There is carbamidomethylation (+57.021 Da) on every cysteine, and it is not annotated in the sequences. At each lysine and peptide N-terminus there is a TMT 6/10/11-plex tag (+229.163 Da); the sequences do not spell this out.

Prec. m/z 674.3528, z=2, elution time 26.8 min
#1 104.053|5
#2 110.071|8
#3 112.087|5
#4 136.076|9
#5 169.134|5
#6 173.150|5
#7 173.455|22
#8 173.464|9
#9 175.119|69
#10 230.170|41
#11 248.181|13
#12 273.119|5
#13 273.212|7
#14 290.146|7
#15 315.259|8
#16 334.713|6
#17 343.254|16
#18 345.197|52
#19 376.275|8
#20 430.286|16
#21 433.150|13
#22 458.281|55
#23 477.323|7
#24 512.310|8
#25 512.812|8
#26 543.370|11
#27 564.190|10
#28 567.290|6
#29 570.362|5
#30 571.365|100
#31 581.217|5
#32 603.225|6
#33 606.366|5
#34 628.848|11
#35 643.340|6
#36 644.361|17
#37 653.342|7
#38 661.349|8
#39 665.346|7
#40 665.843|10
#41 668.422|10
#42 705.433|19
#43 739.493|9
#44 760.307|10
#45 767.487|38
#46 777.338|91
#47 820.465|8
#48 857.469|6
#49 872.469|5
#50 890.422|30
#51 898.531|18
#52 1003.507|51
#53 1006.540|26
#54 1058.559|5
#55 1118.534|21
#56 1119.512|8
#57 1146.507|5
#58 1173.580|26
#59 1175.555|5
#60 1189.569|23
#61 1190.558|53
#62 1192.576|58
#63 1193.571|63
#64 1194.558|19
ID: DLLPVMCDR (0.99)
Precursor error: +1.6 ppm
Backbone bonds with an ion: 8 of 8
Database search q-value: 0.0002
Protein match: Ubiquitin carboxyl-terminal hydrolase 7 (USP7, Q93009)
Precursor neutral mass: 1346.691 Da
Stretches of unproven order: none
Annotated peaks:
104.053	imm. M
112.087	imm. R-NH3
175.119	y1
230.170	tag ion
273.119	y2-NH3
290.146	y2
345.197	b1
430.286	a2
433.150	y3-NH3
458.281	b2
543.370	a3
564.190	y4-NH3
571.365	b3
581.217	y4
603.225	int PVMCD
665.346	p-H2O(2+)
665.843	p-NH3(2+)
668.422	b4
739.493	a5
760.307	y6-NH3
767.487	b5
777.338	y6
890.422	y7
898.531	b6
1003.507	y8
1058.559	b7
1173.580	b8

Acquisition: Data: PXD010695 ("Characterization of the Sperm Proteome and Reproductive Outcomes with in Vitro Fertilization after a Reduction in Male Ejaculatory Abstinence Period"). The sample material stems from Homo sapiens. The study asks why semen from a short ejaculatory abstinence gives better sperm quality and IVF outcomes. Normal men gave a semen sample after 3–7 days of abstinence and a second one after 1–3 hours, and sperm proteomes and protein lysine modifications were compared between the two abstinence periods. Experimental condition: material: sperm from semen; clinical group: normal. The proteins underwent trypsin digestion. Fragment spectra were generated by HCD and measured on Orbitrap Fusion.